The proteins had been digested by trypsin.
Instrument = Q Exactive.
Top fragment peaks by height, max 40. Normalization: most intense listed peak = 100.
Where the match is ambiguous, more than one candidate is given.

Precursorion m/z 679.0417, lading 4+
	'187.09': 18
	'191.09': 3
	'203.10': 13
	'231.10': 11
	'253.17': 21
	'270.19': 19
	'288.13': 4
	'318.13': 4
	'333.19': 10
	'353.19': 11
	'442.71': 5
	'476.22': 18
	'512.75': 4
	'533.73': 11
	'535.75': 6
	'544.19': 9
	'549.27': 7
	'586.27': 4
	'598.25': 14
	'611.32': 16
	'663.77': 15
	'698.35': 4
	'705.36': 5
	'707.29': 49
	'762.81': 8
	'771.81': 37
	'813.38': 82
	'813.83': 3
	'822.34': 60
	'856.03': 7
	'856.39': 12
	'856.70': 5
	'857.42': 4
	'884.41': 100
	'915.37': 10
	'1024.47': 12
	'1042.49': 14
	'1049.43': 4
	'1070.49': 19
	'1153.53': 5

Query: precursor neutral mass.
Evaluating 4 × (m/z − 1.00728) gives 2712.138 Da.

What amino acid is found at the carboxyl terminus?
Arginine, R.

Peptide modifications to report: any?
The answer is no.

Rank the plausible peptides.
IRPEDSDAWTESMEDMDRSESAR - confident, 99%

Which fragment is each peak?
884.41 -> b8, 813.38 -> b7, 822.34 -> y14²⁺, 707.29 -> y12²⁺, 771.81 -> y13²⁺, 253.17 -> b2-NH3, 1070.49 -> b9, 270.19 -> b2, 476.22 -> y8²⁺, 611.32 -> b5, 663.77 -> y11²⁺, 598.25 -> y10²⁺, 1042.49 -> a9, 203.10 -> int TE-CO, 353.19 -> y6²⁺, 231.10 -> int TE, 533.73 -> y9²⁺, 333.19 -> y3, 915.37 -> y15²⁺, 544.19 -> int PEDSD, 762.81 -> y13-H2O²⁺, 549.27 -> y5, 535.75 -> b9²⁺, 442.71 -> b8²⁺, 705.36 -> y6, 1153.53 -> b10-H2O, 1049.43 -> y9-NH3, 318.13 -> int TES, 698.35 -> b6, 586.27 -> b10²⁺, 288.13 -> int WT, 813.83 -> y14-NH3²⁺

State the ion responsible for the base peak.
For m/z 884.41, the assignment is b8: the first 8 residues (IRPEDSDA), charge 1+.

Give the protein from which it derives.
Uncharacterized protein (LtaPh_3535400, A0A640KU25, Leishmania tarentolae), residues 243 to 265.

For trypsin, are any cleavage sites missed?
1 (after R18).